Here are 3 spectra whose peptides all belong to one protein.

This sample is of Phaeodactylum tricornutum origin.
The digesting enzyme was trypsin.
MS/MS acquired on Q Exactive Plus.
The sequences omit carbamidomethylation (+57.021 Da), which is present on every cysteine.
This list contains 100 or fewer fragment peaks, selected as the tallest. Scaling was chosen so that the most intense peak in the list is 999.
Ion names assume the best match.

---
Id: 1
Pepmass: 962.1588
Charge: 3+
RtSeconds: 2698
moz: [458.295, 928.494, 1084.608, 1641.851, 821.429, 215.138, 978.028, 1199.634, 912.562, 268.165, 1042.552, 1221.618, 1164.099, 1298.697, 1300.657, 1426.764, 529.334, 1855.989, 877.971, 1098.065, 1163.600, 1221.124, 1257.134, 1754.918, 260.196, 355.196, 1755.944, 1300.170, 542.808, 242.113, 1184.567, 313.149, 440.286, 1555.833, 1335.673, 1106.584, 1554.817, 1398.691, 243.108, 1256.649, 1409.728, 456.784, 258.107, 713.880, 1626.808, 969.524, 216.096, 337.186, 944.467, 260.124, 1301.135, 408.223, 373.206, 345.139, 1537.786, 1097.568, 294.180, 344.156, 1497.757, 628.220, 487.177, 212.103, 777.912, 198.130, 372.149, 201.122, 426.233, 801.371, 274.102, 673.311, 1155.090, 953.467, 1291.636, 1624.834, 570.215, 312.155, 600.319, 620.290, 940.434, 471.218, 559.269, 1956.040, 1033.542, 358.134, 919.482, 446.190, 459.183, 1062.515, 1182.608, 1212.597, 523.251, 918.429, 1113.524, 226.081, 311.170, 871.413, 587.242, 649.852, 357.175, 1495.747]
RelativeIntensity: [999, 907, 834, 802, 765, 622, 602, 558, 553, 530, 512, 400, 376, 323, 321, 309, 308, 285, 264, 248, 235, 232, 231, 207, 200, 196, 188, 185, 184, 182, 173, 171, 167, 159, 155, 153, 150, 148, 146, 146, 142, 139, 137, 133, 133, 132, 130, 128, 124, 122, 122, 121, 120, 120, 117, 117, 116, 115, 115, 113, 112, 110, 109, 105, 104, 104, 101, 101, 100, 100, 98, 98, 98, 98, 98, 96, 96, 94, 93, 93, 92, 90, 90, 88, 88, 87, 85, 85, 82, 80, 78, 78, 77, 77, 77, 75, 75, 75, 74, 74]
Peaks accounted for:
m/z 260.196: y2
m/z 458.295: y4
m/z 529.334: y5
m/z 912.562: y8
m/z 456.784: y8++
m/z 1084.608: y10
m/z 542.808: y10++
m/z 1199.634: y11
m/z 600.319: y11++
m/z 1298.697: y12
m/z 649.852: y12++
m/z 1426.764: y13
m/z 713.880: y13++
m/z 1554.817: y14
m/z 777.912: y14++
m/z 1641.851: y15
m/z 821.429: y15++
m/z 1754.918: y16
m/z 877.971: y16++
m/z 1855.989: y17
m/z 928.494: y17++
m/z 978.028: y18++
m/z 1042.552: y19++
m/z 1106.584: y20++
m/z 1163.600: y21++
m/z 1221.124: y22++
m/z 1256.649: y23++
m/z 1335.673: y25++
m/z 215.138: b2
m/z 373.206: b4
m/z 559.269: b6
m/z 673.311: b7
m/z 801.371: b8
m/z 440.286: y4-H2O
m/z 1182.608: y11-NH3
m/z 1409.728: y13-NH3
m/z 1537.786: y14-NH3
m/z 1624.834: y15-NH3
m/z 919.482: y17-H2O++
m/z 969.524: y18-NH3++
m/z 1033.542: y19-H2O++
m/z 1097.568: y20-H2O++
m/z 1098.065: y20-NH3++
m/z 1155.090: y21-NH3++
m/z 1212.597: y22-NH3++
m/z 1291.636: y24-NH3++
m/z 268.165: b3-H2O
m/z 355.196: b4-H2O
m/z 426.233: b5-H2O
m/z 201.122: int. VT
m/z 216.096: int. SQ
m/z 242.113: int. TAS-H2O
m/z 243.108: int. NQ
m/z 258.107: int. QE
m/z 260.124: int. TAS
m/z 274.102: int. SAD
m/z 344.156: int. SQQ
m/z 345.139: int. ASAD
m/z 357.175: int. QEV
m/z 358.134: int. DNQ
m/z 372.149: int. NQE
m/z 471.218: int. NQEV
m/z 487.177: int. DNQE
m/z 1164.099: y21++ iso1
m/z 1221.618: y22++ iso1
m/z 1555.833: y14 iso1
Proposed sequence: LTASADNQEVTISQQVDGDNRIAPTLK (confidence 99%)

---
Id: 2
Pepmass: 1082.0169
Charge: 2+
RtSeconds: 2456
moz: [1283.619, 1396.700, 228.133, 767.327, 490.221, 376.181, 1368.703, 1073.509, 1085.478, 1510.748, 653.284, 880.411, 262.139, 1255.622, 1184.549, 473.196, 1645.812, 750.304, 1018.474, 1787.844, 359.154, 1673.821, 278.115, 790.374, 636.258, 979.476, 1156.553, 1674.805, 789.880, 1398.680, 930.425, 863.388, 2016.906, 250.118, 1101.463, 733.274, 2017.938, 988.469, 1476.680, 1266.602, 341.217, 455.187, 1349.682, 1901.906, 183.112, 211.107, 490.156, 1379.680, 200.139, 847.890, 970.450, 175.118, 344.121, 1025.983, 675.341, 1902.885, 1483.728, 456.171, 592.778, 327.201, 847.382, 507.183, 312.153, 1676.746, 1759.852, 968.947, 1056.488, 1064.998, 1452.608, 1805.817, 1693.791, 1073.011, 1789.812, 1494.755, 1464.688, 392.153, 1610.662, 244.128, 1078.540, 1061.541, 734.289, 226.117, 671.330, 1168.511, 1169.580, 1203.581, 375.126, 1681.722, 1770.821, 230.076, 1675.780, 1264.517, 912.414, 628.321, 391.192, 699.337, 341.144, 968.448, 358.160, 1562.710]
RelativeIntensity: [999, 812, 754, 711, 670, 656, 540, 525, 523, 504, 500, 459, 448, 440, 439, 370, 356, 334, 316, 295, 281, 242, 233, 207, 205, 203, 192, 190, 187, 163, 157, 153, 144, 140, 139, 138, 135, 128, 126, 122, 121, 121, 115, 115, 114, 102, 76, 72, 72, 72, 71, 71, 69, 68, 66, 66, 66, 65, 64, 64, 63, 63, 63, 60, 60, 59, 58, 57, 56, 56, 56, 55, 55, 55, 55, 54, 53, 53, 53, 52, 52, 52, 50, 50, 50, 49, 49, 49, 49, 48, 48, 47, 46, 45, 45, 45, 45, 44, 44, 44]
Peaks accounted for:
m/z 262.139: y2
m/z 376.181: y3
m/z 490.221: y4
m/z 653.284: y5
m/z 767.327: y6
m/z 880.411: y7
m/z 979.476: y8
m/z 1078.540: y9
m/z 1349.682: y11
m/z 675.341: y11++
m/z 1464.688: y12
m/z 789.880: y13++
m/z 1693.791: y14
m/z 847.382: y14++
m/z 968.448: y16++
m/z 228.133: b2
m/z 341.217: b3
m/z 699.337: b6
m/z 970.450: b8
m/z 1085.478: b9
m/z 1184.549: b10
m/z 592.778: b10++
m/z 1283.619: b11
m/z 1396.700: b12
m/z 1510.748: b13
m/z 1673.821: b14
m/z 1787.844: b15
m/z 1901.906: b16
m/z 2016.906: b17
m/z 244.128: y2-H2O
m/z 359.154: y3-NH3
m/z 473.196: y4-NH3
m/z 636.258: y5-NH3
m/z 750.304: y6-NH3
m/z 863.388: y7-NH3
m/z 1061.541: y9-NH3
m/z 1675.780: y14-H2O
m/z 1676.746: y14-NH3
m/z 1805.817: y15-NH3
m/z 211.107: b2-NH3
m/z 1266.602: b11-NH3
m/z 1379.680: b12-NH3
m/z 1770.821: b15-NH3
m/z 200.139: a2
m/z 671.330: a6
m/z 1156.553: a10
m/z 1255.622: a11
m/z 1368.703: a12
m/z 1645.812: a14
m/z 1759.852: a15
m/z 1073.011: prec-H2O++
m/z 1073.509: prec-NH3++
m/z 230.076: int. DN
m/z 327.201: int. VIN
m/z 344.121: int. NND
m/z 358.160: int. LED
m/z 392.153: int. NYN
m/z 507.183: int. YNND
m/z 847.890: y14++ iso1
m/z 968.947: y16++ iso1
Proposed sequence: LNLEDNDRDVVINYNNDK (confidence 99%)

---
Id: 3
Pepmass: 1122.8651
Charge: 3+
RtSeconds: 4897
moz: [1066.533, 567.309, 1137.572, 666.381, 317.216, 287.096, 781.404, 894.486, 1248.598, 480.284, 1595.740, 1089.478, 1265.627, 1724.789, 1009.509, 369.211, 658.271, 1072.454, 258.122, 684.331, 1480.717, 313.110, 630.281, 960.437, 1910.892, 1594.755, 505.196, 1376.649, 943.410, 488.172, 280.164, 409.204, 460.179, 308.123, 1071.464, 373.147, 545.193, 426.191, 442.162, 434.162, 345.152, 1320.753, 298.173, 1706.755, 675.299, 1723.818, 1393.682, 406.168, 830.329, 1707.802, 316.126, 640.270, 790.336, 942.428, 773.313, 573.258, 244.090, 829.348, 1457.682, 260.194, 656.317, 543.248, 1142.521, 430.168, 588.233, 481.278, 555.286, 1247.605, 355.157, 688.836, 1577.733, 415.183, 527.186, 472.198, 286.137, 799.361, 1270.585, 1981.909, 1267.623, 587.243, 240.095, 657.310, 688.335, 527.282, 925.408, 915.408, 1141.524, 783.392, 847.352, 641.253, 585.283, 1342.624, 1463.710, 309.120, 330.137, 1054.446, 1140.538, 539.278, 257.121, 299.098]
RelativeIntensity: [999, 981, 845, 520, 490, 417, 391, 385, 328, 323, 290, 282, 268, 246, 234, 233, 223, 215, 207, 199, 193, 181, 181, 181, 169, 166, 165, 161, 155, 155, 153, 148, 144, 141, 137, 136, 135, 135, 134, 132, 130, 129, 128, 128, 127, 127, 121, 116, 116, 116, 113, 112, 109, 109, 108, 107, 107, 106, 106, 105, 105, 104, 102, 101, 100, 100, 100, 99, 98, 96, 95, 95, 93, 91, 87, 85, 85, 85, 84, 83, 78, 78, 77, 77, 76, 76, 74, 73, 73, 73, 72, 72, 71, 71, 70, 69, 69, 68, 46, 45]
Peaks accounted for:
m/z 260.194: y2
m/z 317.216: y3
m/z 480.284: y4
m/z 567.309: y5
m/z 666.381: y6
m/z 781.404: y7
m/z 894.486: y8
m/z 1009.509: y9
m/z 1066.533: y10
m/z 1137.572: y11
m/z 1265.627: y12
m/z 1393.682: y13
m/z 1480.717: y14
m/z 1594.755: y15
m/z 1723.818: y16
m/z 287.096: b3
m/z 434.162: b4
m/z 505.196: b5
m/z 675.299: b7
m/z 790.336: b8
m/z 847.352: b9
m/z 960.437: b10
m/z 1089.478: b11
m/z 1457.682: b15
m/z 1247.605: y12-H2O
m/z 1248.598: y12-NH3
m/z 1376.649: y13-NH3
m/z 688.335: y13-H2O++
m/z 688.836: y13-NH3++
m/z 1577.733: y15-NH3
m/z 1706.755: y16-NH3
m/z 488.172: b5-NH3
m/z 545.193: b6-NH3
m/z 658.271: b7-NH3
m/z 773.313: b8-NH3
m/z 829.348: b9-H2O
m/z 830.329: b9-NH3
m/z 942.428: b10-H2O
m/z 943.410: b10-NH3
m/z 1071.464: b11-H2O
m/z 1072.454: b11-NH3
m/z 406.168: a4
m/z 244.090: int. EN
m/z 257.121: int. QQ
m/z 258.122: int. AW
m/z 280.164: int. PTV-H2O
m/z 286.137: int. GLD
m/z 298.173: int. PTV
m/z 308.123: int. SYG
m/z 316.126: int. WE
m/z 330.137: int. NSQ
m/z 369.211: int. PTVA
m/z 430.168: int. WEN
m/z 555.286: int. PTVAW
m/z 684.331: int. PTVAWE
Proposed sequence: DGNFAGLDGLEPTVAWENSQQAGDLDVSYGIK (confidence 99%)

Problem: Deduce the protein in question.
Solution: Uncharacterized protein (PHATRDRAFT_49286, B7GA37).

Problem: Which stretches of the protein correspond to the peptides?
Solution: DGNFAGLDGLEPTVAWENSQQAGDLDVSYGIK (68-99), LNLEDNDRDVVINYNNDK (191-208), LTASADNQEVTISQQVDGDNRIAPTLK (213-239).

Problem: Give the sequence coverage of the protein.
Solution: The protein has 303 residues and they cover 77 of them (25%).